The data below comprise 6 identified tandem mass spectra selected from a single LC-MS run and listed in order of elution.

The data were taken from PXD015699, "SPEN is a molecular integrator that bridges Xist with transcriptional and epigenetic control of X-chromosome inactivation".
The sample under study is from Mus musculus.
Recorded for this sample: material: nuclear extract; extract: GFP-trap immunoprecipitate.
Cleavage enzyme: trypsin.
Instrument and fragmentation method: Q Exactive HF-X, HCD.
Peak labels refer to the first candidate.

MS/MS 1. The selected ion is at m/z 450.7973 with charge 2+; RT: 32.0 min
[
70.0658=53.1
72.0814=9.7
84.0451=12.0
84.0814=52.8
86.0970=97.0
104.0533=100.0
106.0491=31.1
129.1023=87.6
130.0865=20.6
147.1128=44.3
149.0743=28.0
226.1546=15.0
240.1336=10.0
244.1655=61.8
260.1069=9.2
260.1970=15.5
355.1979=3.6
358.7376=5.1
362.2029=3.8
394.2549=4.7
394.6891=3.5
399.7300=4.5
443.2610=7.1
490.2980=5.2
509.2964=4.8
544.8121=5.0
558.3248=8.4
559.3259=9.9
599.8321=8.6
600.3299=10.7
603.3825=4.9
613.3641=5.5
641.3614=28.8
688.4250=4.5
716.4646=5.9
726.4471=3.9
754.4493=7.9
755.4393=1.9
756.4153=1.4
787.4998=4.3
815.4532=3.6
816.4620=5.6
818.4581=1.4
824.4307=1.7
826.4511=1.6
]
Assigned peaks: 147.1128 = y1 +K | 362.2029 = y4 +GAS | 490.2980 = y5 +K | 603.3825 = y6 +L | 716.4646 = y7 +L | 358.7376 = y7^2 | 787.4998 = y8 +A | 394.2549 = y8^2 | 129.1023 = y1-H2O | 130.0865 = y1-NH3 | 84.0814 = immonium K-NH3 | 86.0970 = immonium L/I
Proposed peptide: LALLKGASK (prob. 0.95)
Monoisotopic mass: 899.5804 Da
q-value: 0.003
From protein: Leydig cell tumor 10 kDa protein homolog (D8Ertd738e, Q8R1F0)
Protein's organism: Mus musculus
Residues whose order the peaks leave open: G6-S8

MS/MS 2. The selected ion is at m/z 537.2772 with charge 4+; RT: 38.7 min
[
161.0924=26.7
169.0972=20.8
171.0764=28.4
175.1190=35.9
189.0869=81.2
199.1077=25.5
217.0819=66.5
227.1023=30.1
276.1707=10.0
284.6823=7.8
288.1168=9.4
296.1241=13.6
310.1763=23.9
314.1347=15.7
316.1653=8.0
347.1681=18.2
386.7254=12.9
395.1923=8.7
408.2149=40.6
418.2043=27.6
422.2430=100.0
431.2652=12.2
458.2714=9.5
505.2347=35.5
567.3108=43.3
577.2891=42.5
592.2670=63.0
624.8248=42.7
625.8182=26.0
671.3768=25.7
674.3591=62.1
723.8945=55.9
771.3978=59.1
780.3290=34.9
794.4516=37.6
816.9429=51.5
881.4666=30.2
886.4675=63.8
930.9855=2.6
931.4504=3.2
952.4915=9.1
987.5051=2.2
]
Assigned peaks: 175.1190 = y1 +R | 458.2714 = y4 +PVS | 567.3108 = y9^2 | 624.8248 = y10^2 +D | 674.3591 = y11^2 +V | 723.8945 = y12^2 +V | 816.9429 = y14^2 +SV | 881.4666 = y15^2 +E | 217.0819 = b2 +SE | 288.1168 = b3 +A | 284.6823 = y5-H2O^2 | 189.0869 = a2 | 296.1241 = PES-H2O internal | 314.1347 = PES internal
Proposed peptide: SEAPESVVVDYNNRKPVSR (prob. 0.99)
Monoisotopic mass: 2145.0814 Da
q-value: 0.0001
From protein: Zinc finger and BTB domain containing 10 (Zbtb10, E9Q8X5)
Protein's organism: Mus musculus
Residues whose order the peaks leave open: S1-E2, S6-V7, Y11-K15, P16-S18

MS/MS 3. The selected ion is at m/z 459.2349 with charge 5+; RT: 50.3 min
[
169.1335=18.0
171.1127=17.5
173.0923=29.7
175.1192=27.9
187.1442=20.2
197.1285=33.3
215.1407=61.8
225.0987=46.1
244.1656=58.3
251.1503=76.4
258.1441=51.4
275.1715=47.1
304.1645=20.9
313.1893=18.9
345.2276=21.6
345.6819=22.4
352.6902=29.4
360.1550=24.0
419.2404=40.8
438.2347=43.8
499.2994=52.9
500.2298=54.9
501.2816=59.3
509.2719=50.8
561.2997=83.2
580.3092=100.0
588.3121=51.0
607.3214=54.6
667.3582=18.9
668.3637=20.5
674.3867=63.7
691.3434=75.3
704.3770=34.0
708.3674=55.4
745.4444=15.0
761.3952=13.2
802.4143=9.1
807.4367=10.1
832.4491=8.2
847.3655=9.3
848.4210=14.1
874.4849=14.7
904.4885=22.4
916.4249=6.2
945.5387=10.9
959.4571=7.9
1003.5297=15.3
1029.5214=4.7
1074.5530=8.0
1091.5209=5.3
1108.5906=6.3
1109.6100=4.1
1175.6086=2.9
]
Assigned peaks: 244.1656 = y2 +PK | 607.3214 = y5 +PHE | 304.1645 = y5^2 | 704.3770 = y6 +P | 352.6902 = y6^2 | 761.3952 = y7 +G | 848.4210 = y8 +S | 1091.5209 = y10 +DQ | 225.0987 = b2 +SH | 500.2298 = b5 +GFA | 847.3655 = b8 +AEF | 959.4571 = y9-NH3
Proposed peptide: SHGFAAEFKLIDQSGPPHEPK (prob. 0.90)
Monoisotopic mass: 2291.1335 Da
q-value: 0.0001
From protein: Double-stranded RNA-specific adenosine deaminase (Adar, Q99MU3)
Protein's organism: Mus musculus
Residues whose order the peaks leave open: S1-H2, G3-A5, A6-F8, K9-I11, D12-Q13, P17-E19, P20-K21
Probable second peptide in the scan: HYRLYVIYKVPQVR/4 at m/z 459.27, with 175.1192 = y1 | 499.2994 = y4 | 832.4491 = b6 | 945.5387 = b7 | 1108.5906 = b8

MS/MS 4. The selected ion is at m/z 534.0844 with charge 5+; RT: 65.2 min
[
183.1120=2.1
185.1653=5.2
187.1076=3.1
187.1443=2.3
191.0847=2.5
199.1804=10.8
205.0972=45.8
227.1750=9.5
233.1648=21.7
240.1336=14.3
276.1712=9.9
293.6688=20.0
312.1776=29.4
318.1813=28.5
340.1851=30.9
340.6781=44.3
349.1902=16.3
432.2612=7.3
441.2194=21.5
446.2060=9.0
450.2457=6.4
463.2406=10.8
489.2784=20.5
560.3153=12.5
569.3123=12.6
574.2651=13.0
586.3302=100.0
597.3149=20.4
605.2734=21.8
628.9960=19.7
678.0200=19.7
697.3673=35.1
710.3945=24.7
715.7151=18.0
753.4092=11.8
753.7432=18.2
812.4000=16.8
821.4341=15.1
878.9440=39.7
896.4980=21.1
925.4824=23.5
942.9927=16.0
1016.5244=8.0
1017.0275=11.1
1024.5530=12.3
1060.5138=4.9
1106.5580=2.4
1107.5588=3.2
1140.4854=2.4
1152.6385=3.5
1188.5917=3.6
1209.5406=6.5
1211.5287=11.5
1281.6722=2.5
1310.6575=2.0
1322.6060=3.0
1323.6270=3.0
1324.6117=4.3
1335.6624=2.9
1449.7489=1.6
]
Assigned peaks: 312.1776 = y2 +HR | 441.2194 = y3 +E | 569.3123 = y4 +K | 697.3673 = y5 +Q | 349.1902 = y5^2 | 812.4000 = y6 +D | 925.4824 = y7 +L | 463.2406 = y7^2 | 1024.5530 = y8 +V | 1152.6385 = y9 +K | 821.4341 = y14^2 | 878.9440 = y15^2 +D | 942.9927 = y16^2 +K | 628.9960 = y16^3 | 1016.5244 = y17^2 +F | 678.0200 = y17^3 | 715.7151 = y18^3 +L | 753.4092 = y19^3 +I | 205.0972 = b2 +GF | 340.1851 = y5-H2O^2 | 340.6781 = y5-NH3^2 | 187.1076 = SV internal | 199.1804 = IL-CO internal | 227.1750 = IL internal | 276.1712 = FK internal | 318.1813 = GFI internal | 753.7432 = y19^3 13C | 1017.0275 = y17^2 13C
Proposed peptide: GFGFILFKDSSSVEKVLDQKEHR (prob. 0.99)
Monoisotopic mass: 2665.3864 Da
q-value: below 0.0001
From protein: Heterogeneous nuclear ribonucleoprotein A/B (Hnrnpab, Q99020)
Protein's organism: Mus musculus
Residues whose order the peaks leave open: G1-F2, G3-F4, S10-E14, H22-R23
Probable second peptide in the scan: TASVLFAGFR/2 at m/z 534.80, with 450.2457 = y4 | 597.3149 = y5 | 710.3945 = y6 | 896.4980 = y8

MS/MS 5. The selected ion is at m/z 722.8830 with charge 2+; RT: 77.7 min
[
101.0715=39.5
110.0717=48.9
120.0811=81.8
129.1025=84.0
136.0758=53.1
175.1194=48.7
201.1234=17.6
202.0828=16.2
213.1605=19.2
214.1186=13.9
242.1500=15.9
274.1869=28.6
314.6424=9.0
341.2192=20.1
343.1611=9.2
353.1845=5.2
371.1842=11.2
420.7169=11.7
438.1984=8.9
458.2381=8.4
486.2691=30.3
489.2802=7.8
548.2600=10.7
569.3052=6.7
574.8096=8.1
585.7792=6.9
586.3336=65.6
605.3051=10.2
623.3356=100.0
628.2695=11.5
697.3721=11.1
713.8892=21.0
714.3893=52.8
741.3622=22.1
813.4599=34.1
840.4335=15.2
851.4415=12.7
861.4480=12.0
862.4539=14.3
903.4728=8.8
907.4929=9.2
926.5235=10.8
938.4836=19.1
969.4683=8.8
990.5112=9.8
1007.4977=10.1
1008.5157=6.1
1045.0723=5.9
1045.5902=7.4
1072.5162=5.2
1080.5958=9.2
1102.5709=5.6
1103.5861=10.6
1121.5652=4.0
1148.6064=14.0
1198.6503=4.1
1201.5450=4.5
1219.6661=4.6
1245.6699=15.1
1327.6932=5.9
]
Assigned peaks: 175.1194 = y1 +R | 458.2381 = y4 +GPE | 605.3051 = y5 +F | 851.4415 = y7 +FV | 938.4836 = y8 +S | 1148.6064 = y10 +PL | 574.8096 = y10^2 | 1245.6699 = y11 +P | 623.3356 = y11^2 | 489.2802 = b5-H2O | 101.0715 = a1 | 120.0811 = immonium F
Proposed peptide: QAPPLSFVFGPER (prob. 0.99)
Monoisotopic mass: 1443.7510 Da
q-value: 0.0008
From protein: KICSTOR complex protein SZT2 (Szt2, A2A9C3)
Protein's organism: Mus musculus
Residues whose order the peaks leave open: Q1-A2, P4-L5, F7-V8, G10-E12

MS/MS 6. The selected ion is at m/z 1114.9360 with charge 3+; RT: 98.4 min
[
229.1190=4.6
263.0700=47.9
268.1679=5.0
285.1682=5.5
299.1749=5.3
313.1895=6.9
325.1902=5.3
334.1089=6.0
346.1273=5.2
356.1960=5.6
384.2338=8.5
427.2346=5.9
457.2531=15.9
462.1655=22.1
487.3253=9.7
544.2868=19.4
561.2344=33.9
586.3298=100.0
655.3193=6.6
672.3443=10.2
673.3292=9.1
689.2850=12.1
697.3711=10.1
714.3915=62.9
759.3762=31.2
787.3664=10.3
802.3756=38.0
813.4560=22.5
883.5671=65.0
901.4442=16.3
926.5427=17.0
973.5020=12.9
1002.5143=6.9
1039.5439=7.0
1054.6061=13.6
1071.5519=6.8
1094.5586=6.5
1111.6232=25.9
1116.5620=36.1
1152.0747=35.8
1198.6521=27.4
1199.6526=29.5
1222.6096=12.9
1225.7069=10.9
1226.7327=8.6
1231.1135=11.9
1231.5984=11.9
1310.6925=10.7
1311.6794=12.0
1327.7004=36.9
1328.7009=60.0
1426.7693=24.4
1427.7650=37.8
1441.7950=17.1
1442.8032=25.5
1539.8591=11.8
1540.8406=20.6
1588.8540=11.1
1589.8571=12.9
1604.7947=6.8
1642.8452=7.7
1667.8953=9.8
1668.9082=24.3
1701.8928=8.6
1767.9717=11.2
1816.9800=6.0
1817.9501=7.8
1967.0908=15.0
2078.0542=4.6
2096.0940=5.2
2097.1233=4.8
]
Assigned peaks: 487.3253 = y4 | 883.5671 = y8 | 1225.7069 = y11 +DNI | 1441.7950 = y13 +SE | 1588.8540 = y14 +F | 1816.9800 = y16 +DL | 285.1682 = b2 +QR | 384.2338 = b3 +V | 1427.7650 = b13 | 714.3915 = b13^2 | 1589.8571 = b29-H2O^2 | 1442.8032 = y13 13C
Proposed peptide: QRVPTKLESLMGSVDLFSEDNIPSLVNILK (prob. 0.90)
Monoisotopic mass: 3341.7905 Da
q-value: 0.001
From protein: Myb-binding protein 1A (Mybbp1a, Q7TPV4)
Protein's organism: Mus musculus
Residues whose order the peaks leave open: Q1-R2, P4-S13, D15-L16, S18-E19, D20-I22, P23-V26, N27-K30